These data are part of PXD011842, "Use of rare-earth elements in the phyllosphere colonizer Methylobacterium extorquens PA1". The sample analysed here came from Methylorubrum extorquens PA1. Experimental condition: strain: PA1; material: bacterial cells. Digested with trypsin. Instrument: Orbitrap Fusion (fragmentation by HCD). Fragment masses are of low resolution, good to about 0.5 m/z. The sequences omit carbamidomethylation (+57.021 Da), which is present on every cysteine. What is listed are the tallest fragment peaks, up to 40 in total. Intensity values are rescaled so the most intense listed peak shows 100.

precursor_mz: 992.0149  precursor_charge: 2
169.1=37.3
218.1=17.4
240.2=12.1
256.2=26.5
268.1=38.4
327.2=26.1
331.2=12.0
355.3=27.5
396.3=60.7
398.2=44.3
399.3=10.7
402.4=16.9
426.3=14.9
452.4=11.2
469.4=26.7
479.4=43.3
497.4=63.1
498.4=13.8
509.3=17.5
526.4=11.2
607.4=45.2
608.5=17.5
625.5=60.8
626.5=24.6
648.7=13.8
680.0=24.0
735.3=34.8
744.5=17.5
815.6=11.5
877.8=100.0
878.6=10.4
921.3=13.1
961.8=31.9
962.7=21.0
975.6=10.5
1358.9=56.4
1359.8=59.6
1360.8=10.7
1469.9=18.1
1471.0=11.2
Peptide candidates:
1. AASPAVQPANDPTDFVALAK, 0.99
Modified residues: none | Elemental formula: C88H139N23O29 | Precursor mass error: +2.2 ppm | Share of listed intensity explained: 67% | Backbone bonds with an ion: 11 of 19 | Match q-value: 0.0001 | Neutral mass: 1982.015 Da | Order not shown by the fragments: P8-D11, P12-D14, F15-V16, A19-K20
Fragment annotation:
169.1=37.3 [unassigned]
218.1=17.4 [y(2)]
240.2=12.1 [unassigned]
256.2=26.5 [unassigned]
268.1=38.4 [unassigned]
327.2=26.1 [b(4)]
331.2=12.0 [y(3)]
355.3=27.5 [unassigned]
396.3=60.7 [unassigned]
398.2=44.3 [b(5)]
399.3=10.7 [b(5) M+1]
402.4=16.9 [y(4)]
426.3=14.9 [unassigned]
452.4=11.2 [unassigned]
469.4=26.7 [a(6)]
479.4=43.3 [b(6)-H2O]
497.4=63.1 [b(6)]
498.4=13.8 [b(6) M+1]
509.3=17.5 [unassigned]
526.4=11.2 [unassigned]
607.4=45.2 [b(7)-H2O]
608.5=17.5 [unassigned]
625.5=60.8 [b(7)]
626.5=24.6 [b(7) M+1]
648.7=13.8 [y(6)]
680.0=24.0 [y(13)²⁺]
735.3=34.8 [unassigned]
744.5=17.5 [unassigned]
815.6=11.5 [unassigned]
877.8=100.0 [y(17)²⁺]
878.6=10.4 [unassigned]
921.3=13.1 [y(18)²⁺]
961.8=31.9 [y(9)]
962.7=21.0 [y(9) M+1]
975.6=10.5 [unassigned]
1358.9=56.4 [y(13)]
1359.8=59.6 [y(13) M+1]
1360.8=10.7 [unassigned]
1469.9=18.1 [y(14)-NH3]
1471.0=11.2 [y(14)-NH3 M+1]